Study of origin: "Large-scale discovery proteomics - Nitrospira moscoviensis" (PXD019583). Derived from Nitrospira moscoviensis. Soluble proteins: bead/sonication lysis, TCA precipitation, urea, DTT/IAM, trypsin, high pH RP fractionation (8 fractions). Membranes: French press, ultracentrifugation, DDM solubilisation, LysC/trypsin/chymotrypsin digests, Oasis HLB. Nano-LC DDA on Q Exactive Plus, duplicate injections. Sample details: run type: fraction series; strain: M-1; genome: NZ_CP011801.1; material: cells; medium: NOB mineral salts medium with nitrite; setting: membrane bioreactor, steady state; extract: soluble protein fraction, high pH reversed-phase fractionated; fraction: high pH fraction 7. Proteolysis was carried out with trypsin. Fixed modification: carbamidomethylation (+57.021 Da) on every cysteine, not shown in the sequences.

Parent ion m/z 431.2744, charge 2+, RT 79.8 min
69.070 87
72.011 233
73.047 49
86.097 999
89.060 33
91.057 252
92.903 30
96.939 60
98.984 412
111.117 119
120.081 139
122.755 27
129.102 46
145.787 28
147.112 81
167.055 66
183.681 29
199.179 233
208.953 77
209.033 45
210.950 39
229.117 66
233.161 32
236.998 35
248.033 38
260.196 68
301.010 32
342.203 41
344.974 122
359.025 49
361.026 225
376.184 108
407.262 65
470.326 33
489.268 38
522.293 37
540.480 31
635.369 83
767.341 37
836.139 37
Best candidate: LLIDFLK, near certain, 98%
Modifications: none | Theoretical neutral mass: 860.5371 Da | Error: -3.4 ppm | Share of listed intensity explained: 47% | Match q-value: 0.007 | Protein match: Uncharacterized protein (NITMOv2_4347, A0A0K2GID2) | Protein's organism: Nitrospira moscoviensis | Order not shown by the fragments: none
Peak labels:
69.070 87 ?
72.011 233 ?
73.047 49 ?
86.097 999 immonium L/I
89.060 33 ?
91.057 252 ?
92.903 30 ?
96.939 60 ?
98.984 412 ?
111.117 119 ?
120.081 139 immonium F
122.755 27 ?
129.102 46 y1-H2O
145.787 28 ?
147.112 81 y1
167.055 66 ?
183.681 29 ?
199.179 233 a2
208.953 77 ?
209.033 45 ?
210.950 39 ?
229.117 66 int. ID
233.161 32 ?
236.998 35 ?
248.033 38 ?
260.196 68 y2
301.010 32 ?
342.203 41 int. LID
344.974 122 ?
359.025 49 ?
361.026 225 ?
376.184 108 int. IDF
407.262 65 y3
470.326 33 ?
489.268 38 int. LIDF
522.293 37 y4
540.480 31 ?
635.369 83 y5
767.341 37 ?
836.139 37 ?